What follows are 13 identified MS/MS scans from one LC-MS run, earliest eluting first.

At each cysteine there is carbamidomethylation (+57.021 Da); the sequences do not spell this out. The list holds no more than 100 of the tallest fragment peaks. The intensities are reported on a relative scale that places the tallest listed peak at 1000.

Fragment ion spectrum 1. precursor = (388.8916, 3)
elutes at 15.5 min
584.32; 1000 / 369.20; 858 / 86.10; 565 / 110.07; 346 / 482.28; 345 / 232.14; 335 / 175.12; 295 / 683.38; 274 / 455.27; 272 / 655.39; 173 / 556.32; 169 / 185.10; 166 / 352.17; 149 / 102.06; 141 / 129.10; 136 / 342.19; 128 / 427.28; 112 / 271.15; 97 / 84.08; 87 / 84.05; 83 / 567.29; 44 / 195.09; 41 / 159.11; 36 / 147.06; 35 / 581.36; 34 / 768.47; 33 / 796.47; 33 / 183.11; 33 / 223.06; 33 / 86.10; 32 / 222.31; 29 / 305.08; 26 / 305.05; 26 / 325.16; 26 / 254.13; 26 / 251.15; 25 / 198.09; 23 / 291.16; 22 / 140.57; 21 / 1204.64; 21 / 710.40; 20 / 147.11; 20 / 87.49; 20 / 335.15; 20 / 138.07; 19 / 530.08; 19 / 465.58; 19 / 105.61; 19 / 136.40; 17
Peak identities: 175.12 = y1 +R, 232.14 = y2 +G, 369.20 = y3 +H, 185.10 = y3++, 482.28 = y4 +I, 581.36 = y5 +V, 271.15 = b2 +NR, 342.19 = b3 +A, 455.27 = b4 +L, 584.32 = b5 +E, 683.38 = b6 +V, 796.47 = b7 +I, 352.17 = y3-NH3, 254.13 = b2-NH3, 325.16 = b3-NH3, 567.29 = b5-NH3, 427.28 = a4, 556.32 = a5, 655.39 = a6, 768.47 = a7, 195.09 = internal HG, 251.15 = internal IH, 84.05 = immonium E-H2O, 86.10 = immonium L/I, 102.06 = immonium E, 110.07 = immonium H
Peptide: NRALEVIHGR (confidence 99%)

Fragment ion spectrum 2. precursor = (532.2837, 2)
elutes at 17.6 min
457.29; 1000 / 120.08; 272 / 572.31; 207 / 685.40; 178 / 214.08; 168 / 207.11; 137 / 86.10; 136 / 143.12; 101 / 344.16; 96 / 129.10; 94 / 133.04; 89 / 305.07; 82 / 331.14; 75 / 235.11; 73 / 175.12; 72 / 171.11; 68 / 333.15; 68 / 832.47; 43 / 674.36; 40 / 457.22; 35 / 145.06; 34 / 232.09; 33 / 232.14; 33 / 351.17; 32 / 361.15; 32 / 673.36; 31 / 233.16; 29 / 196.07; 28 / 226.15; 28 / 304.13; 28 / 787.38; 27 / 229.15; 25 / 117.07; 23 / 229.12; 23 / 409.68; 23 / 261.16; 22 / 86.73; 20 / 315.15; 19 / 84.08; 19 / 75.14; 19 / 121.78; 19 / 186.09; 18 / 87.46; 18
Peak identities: 175.12 = y1 +R, 232.14 = y2 +G, 457.29 = y4 +PK, 572.31 = y5 +D, 685.40 = y6 +L, 832.47 = y7 +F, 145.06 = b2 +GS, 232.09 = b3 +S, 214.08 = b3-H2O, 361.15 = b4-H2O, 117.07 = a2, 207.11 = internal SF-CO, 226.15 = internal PK, 229.12 = internal LD, 233.16 = internal FL-CO, 235.11 = internal SF, 261.16 = internal FL, 84.08 = immonium K-NH3, 86.10 = immonium L/I, 120.08 = immonium F
Peptide: GSSFLDPKGR (confidence 99%)

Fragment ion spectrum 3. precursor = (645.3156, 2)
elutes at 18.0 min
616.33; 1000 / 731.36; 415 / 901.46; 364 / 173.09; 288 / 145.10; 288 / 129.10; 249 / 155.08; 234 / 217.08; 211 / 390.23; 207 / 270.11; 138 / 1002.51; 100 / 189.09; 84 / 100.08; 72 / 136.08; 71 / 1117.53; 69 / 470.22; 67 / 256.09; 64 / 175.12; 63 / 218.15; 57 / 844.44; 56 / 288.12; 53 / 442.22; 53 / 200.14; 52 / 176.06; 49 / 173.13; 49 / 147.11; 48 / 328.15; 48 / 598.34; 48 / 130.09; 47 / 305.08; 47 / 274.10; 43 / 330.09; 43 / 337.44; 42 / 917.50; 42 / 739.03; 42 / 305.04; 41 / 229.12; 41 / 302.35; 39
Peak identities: 147.11 = y1 +K, 218.15 = y2 +A, 390.23 = y4 +TA, 616.33 = y6 +PE, 731.36 = y7 +D, 844.44 = y8 +I, 901.46 = y9 +G, 1002.51 = y10 +T, 1117.53 = y11 +D, 173.09 = b2 +AT, 288.12 = b3 +D, 129.10 = y1-H2O, 130.09 = y1-NH3, 200.14 = y2-H2O, 155.08 = b2-H2O, 270.11 = b3-H2O, 145.10 = a2, 189.09 = internal TD-CO, 217.08 = internal TD, 229.12 = internal ID, 328.15 = internal PET
Peptide: ATDTGIDPETAAK (confidence 99%)

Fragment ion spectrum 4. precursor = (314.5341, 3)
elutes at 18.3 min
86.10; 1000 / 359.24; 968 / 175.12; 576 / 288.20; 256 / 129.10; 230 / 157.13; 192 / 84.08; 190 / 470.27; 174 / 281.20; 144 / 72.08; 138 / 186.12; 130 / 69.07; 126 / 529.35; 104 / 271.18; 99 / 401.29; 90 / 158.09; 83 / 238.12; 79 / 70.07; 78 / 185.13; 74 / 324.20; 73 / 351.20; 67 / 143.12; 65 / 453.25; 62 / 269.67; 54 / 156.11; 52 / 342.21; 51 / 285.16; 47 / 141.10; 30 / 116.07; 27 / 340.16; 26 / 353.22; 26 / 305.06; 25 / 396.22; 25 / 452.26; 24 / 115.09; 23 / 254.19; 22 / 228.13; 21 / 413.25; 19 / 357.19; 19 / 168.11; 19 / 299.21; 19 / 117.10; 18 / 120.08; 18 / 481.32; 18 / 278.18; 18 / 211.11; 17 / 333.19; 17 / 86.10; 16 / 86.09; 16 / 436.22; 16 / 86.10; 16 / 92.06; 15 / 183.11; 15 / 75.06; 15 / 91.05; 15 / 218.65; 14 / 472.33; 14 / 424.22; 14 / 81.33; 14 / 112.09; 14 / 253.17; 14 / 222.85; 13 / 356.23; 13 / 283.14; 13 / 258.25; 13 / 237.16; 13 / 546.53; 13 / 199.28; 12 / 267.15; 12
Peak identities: 175.12 = y1 +R, 288.20 = y2 +L, 359.24 = y3 +A, 472.33 = y4 +I, 529.35 = y5 +G, 186.12 = b2 +GK, 299.21 = b3 +L, 413.25 = b4 +N, 470.27 = b5 +G, 158.09 = y1-NH3, 271.18 = y2-NH3, 342.21 = y3-NH3, 168.11 = b2-H2O, 281.20 = b3-H2O, 141.10 = b3-H2O++, 396.22 = b4-NH3, 452.26 = b5-H2O, 453.25 = b5-NH3, 157.13 = internal IA-CO, 185.13 = internal IA, 228.13 = internal LN, 285.16 = internal LNG, 356.23 = internal KLN, 84.08 = immonium K-NH3, 86.10 = immonium L/I, 112.09 = immonium R-NH3
Peptide: GKLNGIALR (confidence 99%)

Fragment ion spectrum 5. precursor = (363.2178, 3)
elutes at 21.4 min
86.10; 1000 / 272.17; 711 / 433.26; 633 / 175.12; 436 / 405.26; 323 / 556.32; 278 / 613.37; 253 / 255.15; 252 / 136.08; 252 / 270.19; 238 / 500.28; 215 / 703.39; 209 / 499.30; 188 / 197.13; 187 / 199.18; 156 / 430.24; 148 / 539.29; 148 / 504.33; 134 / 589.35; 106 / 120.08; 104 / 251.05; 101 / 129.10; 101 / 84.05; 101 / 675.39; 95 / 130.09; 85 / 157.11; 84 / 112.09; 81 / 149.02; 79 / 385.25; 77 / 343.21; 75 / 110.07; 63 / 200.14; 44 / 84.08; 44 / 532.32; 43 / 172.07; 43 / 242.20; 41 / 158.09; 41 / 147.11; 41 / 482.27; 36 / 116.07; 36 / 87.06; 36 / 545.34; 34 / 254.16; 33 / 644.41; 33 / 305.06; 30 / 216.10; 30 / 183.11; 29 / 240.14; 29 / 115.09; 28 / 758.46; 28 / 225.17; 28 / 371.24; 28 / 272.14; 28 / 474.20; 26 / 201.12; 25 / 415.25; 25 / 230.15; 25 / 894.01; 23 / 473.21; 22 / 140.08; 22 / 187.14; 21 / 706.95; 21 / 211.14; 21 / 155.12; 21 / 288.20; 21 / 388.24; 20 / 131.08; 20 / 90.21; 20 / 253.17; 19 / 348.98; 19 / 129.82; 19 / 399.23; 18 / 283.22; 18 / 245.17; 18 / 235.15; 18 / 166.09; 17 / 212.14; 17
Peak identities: 175.12 = y1 +R, 272.17 = y2 +P, 385.25 = y3 +I, 499.30 = y4 +N, 556.32 = y5 +G, 532.32 = b4, 589.35 = b5 +G, 703.39 = b6 +N, 157.11 = y1-H2O, 158.09 = y1-NH3, 254.16 = y2-H2O, 255.15 = y2-NH3, 482.27 = y4-NH3, 539.29 = y5-NH3, 120.08 = b2-NH3++, 504.33 = a4, 675.39 = a6, 172.07 = internal GN, 211.14 = internal IP, 86.10 = immonium L/I, 87.06 = immonium N, 112.09 = immonium R-NH3, 136.08 = immonium Y
Peptide: RVYIGNIPR (confidence 99%)

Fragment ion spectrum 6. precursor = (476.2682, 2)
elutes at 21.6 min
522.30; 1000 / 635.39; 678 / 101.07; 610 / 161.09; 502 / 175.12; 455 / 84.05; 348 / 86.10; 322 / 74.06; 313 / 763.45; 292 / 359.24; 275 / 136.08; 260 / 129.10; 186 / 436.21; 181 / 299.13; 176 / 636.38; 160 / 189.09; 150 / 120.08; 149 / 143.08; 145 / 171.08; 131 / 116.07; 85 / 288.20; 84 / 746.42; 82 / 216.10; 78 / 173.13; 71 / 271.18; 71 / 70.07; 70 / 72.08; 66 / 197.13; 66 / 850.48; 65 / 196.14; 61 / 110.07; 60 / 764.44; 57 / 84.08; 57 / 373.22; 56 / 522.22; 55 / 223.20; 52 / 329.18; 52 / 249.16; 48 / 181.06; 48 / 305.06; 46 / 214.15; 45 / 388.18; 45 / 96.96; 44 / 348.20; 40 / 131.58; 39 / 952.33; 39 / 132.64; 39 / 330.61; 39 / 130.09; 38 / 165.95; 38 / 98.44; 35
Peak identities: 175.12 = y1 +R, 288.20 = y2 +I, 359.24 = y3 +A, 522.30 = y4 +Y, 635.39 = y5 +I, 763.45 = y6 +Q, 850.48 = y7 +S, 189.09 = b2 +TS, 271.18 = y2-NH3, 746.42 = y6-NH3, 171.08 = b2-H2O, 299.13 = b3-H2O, 74.06 = a1, 161.09 = a2, 216.10 = internal SQ, 329.18 = internal SQI, 84.05 = immonium Q-NH3, 86.10 = immonium L/I, 101.07 = immonium Q, 136.08 = immonium Y
Peptide: TSQIYAIR (confidence 99%)

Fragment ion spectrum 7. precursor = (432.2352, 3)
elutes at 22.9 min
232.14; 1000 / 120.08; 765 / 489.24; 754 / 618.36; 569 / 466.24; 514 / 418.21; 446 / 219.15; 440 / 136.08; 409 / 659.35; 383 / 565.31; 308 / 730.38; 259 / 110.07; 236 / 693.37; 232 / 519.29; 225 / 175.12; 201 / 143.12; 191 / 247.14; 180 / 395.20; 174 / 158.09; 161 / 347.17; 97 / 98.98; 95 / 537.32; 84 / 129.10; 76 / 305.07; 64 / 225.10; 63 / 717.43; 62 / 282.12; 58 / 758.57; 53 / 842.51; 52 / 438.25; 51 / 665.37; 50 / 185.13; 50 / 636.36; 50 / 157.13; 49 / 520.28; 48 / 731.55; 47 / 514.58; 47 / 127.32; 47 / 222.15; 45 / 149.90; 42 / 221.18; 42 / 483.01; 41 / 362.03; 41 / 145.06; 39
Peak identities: 175.12 = y1 +R, 232.14 = y2 +G, 347.17 = y3 +D, 418.21 = y4 +A, 489.24 = y5 +A, 659.35 = y7 +GL, 730.38 = y8 +A, 225.10 = b2 +HS, 282.12 = b3 +G, 395.20 = b4 +L, 466.24 = b5 +A, 565.31 = b6 +V, 693.37 = b8 +AG, 158.09 = y1-NH3, 537.32 = a6, 665.37 = a8, 157.13 = internal LA-CO, 185.13 = internal LA, 110.07 = immonium H
Peptide: HSGLAVAGLAADGR (confidence 99%)

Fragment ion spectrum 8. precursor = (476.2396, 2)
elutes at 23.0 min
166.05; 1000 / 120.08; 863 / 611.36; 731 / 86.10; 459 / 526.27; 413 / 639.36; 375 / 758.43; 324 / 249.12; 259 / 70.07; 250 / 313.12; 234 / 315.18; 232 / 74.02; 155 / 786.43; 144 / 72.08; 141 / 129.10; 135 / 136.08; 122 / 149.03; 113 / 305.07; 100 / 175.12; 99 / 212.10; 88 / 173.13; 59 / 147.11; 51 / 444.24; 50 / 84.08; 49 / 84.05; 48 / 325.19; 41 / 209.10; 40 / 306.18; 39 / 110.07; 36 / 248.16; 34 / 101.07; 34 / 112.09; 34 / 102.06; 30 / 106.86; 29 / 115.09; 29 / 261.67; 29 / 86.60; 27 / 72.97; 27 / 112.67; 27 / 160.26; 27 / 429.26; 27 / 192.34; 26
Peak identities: 166.05 = y1 +M[Oxidation], 313.12 = y2 +F, 315.18 = b3 +ASR, 526.27 = b5 +PN, 639.36 = b6 +L, 786.43 = b7 +F, 102.06 = y1-CH4SO, 249.12 = y2-CH4SO, 611.36 = a6, 758.43 = a7, 444.24 = p-CH4SO++, 212.10 = internal PN, 325.19 = internal PNL, 70.07 = immonium P, 86.10 = immonium L/I, 112.09 = immonium R-NH3, 120.08 = immonium F
Peptide: ASRPNLFM[Oxidation] (confidence 95%)

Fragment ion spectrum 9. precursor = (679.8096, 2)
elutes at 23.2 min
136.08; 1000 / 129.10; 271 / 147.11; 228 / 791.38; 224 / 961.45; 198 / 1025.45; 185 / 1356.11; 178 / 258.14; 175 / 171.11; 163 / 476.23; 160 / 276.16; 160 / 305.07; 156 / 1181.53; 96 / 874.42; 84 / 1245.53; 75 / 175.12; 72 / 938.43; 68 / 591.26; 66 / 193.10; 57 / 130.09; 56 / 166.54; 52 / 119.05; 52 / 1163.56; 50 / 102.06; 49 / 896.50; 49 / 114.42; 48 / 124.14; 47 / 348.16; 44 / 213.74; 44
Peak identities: 147.11 = y1 +K, 276.16 = y2 +E, 476.23 = y4 +AE, 591.26 = y5 +D, 791.38 = y7 +IS, 938.43 = y8 +M[Oxidation], 1025.45 = y9 +S, 1245.53 = y11 +GY, 171.11 = b2 +IG, 129.10 = y1-H2O, 130.09 = y1-NH3, 258.14 = y2-H2O, 874.42 = y8-CH4SO, 961.45 = y9-CH4SO, 1181.53 = y11-CH4SO, 348.16 = internal SM[Oxidation]I, 102.06 = immonium E, 136.08 = immonium Y
Peptide: IGYSM[Oxidation]ISDAEEK (confidence 99%)

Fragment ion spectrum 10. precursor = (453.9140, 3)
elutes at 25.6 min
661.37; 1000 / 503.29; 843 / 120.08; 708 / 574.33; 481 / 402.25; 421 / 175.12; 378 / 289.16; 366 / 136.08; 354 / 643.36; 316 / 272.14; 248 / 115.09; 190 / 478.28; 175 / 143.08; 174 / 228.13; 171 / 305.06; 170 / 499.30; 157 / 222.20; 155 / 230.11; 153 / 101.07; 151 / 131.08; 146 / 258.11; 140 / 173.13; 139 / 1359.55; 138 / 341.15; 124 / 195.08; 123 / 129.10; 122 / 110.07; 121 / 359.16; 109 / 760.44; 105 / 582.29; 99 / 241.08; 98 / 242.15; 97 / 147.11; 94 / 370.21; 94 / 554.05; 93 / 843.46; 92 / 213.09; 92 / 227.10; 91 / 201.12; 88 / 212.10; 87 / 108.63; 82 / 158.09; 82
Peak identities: 175.12 = y1 +R, 289.16 = y2 +N, 402.25 = y3 +L, 503.29 = y4 +T, 574.33 = y5 +A, 661.37 = y6 +S, 760.44 = y7 +V, 143.08 = b2 +AA, 242.15 = b3 +V, 370.21 = b4 +Q, 158.09 = y1-NH3, 272.14 = y2-NH3, 643.36 = y6-H2O, 843.46 = y8-H2O, 582.29 = b6-H2O, 115.09 = a2, 173.13 = internal TV-CO, 201.12 = internal TV, 228.13 = internal VQ, 230.11 = internal QE-CO, 258.11 = internal QE, 341.15 = internal QET-H2O, 359.16 = internal QET, 101.07 = immonium Q
Peptide: AAVQETVSATLNR (confidence 99%)

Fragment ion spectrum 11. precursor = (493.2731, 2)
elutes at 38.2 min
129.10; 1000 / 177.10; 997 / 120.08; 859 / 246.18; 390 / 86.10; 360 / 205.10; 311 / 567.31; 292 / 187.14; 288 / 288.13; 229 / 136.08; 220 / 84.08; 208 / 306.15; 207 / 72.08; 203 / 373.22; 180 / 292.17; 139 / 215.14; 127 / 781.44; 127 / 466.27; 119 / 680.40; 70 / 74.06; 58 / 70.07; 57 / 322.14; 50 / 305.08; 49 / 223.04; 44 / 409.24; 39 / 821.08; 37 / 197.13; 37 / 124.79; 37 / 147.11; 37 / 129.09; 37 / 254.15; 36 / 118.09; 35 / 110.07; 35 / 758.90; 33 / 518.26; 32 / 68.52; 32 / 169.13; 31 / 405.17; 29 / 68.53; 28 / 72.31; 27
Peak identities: 118.09 = y1 +V, 246.18 = y2 +K, 409.24 = y3 +Y, 466.27 = y4 +G, 567.31 = y5 +T, 680.40 = y6 +I, 781.44 = y7 +T, 205.10 = b2 +GF, 306.15 = b3 +T, 288.13 = b3-H2O, 177.10 = a2, 187.14 = internal TI-CO, 197.13 = internal TI-H2O, 215.14 = internal TI, 292.17 = internal YK, 322.14 = internal TGY, 72.08 = immonium V, 74.06 = immonium T, 84.08 = immonium K-NH3, 86.10 = immonium L/I, 120.08 = immonium F, 136.08 = immonium Y
Peptide: GFTITGYKV (confidence 99%)

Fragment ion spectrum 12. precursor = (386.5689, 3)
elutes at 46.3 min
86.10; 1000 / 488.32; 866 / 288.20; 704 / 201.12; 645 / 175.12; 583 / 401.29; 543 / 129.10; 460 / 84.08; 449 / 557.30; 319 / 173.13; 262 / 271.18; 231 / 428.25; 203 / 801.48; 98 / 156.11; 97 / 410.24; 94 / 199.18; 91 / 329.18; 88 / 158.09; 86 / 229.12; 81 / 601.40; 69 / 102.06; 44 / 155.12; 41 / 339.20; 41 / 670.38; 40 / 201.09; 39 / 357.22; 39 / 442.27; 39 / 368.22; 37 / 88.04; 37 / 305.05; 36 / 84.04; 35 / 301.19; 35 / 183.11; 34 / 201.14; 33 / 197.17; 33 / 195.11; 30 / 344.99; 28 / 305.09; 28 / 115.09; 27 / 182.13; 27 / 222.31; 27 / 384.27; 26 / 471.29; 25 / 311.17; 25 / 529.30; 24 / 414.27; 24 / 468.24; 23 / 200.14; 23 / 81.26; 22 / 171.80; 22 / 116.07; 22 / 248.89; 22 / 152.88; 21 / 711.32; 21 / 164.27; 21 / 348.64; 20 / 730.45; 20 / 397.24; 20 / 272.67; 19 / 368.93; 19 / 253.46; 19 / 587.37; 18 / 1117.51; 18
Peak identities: 175.12 = y1 +R, 288.20 = y2 +L, 401.29 = y3 +L, 201.14 = y3++, 488.32 = y4 +S, 601.40 = y5 +L, 730.45 = y6 +E, 801.48 = y7 +A, 229.12 = b2 +DL, 357.22 = b3 +K, 428.25 = b4 +A, 557.30 = b5 +E, 670.38 = b6 +L, 158.09 = y1-NH3, 271.18 = y2-NH3, 384.27 = y3-NH3, 471.29 = y4-NH3, 339.20 = b3-H2O, 410.24 = b4-H2O, 88.04 = a1, 201.12 = a2, 529.30 = a5, 200.14 = internal KA, 201.09 = internal AE, 311.17 = internal KAE-H2O, 329.18 = internal KAE, 442.27 = internal LKAE, 84.04 = immonium E-H2O, 84.08 = immonium K-NH3, 86.10 = immonium L/I, 102.06 = immonium E
Peptide: DLKAELSLLR (confidence 99%)

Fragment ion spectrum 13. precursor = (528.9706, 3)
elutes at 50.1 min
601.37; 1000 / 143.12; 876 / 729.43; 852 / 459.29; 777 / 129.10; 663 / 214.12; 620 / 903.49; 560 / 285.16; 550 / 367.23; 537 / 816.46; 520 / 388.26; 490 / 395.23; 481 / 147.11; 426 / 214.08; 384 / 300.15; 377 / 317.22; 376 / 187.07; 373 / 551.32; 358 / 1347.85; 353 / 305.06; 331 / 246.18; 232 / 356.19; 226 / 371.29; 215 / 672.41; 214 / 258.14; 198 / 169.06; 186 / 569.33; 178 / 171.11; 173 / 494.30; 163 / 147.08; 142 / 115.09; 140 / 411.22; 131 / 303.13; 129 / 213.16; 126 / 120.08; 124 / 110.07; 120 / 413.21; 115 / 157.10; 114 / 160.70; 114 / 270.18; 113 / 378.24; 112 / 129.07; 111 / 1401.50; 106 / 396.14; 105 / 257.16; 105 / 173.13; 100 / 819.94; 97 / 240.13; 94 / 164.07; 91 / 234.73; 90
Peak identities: 147.11 = y1 +K, 246.18 = y2 +V, 317.22 = y3 +A, 388.26 = y4 +A, 459.29 = y5 +A, 601.37 = y7 +AA, 672.41 = y8 +A, 729.43 = y9 +G, 816.46 = y10 +S, 903.49 = y11 +S, 187.07 = b2 +EG, 300.15 = b3 +L, 569.33 = b6 +LVG, 129.10 = y1-H2O, 257.16 = y6-NH3++, 169.06 = b2-H2O, 395.23 = b4-H2O, 494.30 = b5-H2O, 551.32 = b6-H2O, 129.07 = internal GA, 143.12 = internal GL-CO, 157.10 = internal VG, 171.11 = internal GL, 213.16 = internal LV, 214.12 = internal AAA, 240.13 = internal GIS-H2O, 258.14 = internal GIS, 270.18 = internal LVG, 285.16 = internal AAAA
Peptide: EGLLVGISSGAAAAAAVK (confidence 99%)

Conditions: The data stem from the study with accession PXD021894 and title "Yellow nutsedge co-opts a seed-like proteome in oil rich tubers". The study asks whether oil-rich, desiccation-tolerant tubers of yellow nutsedge accumulate a seed-like proteome. Proteomes of four stages of tuber development, in five replicates, were compared with roots and leaves. A lipid-droplet enriched fraction was also analysed. Lipid droplet enriched and total cellular fractions were ethanol-precipitated, delipidated, solubilised in 5% SDS with 6 M urea, separated by SDS gel, digested with trypsin in-gel and cleaned on stage-tips; nanoLC-MS/MS on a Q Exactive HF. The sample: organism: Cyperus esculentus var. sativus. Cleavage enzyme: trypsin. Precursors were fragmented using HCD; instrument: Q Exactive HF.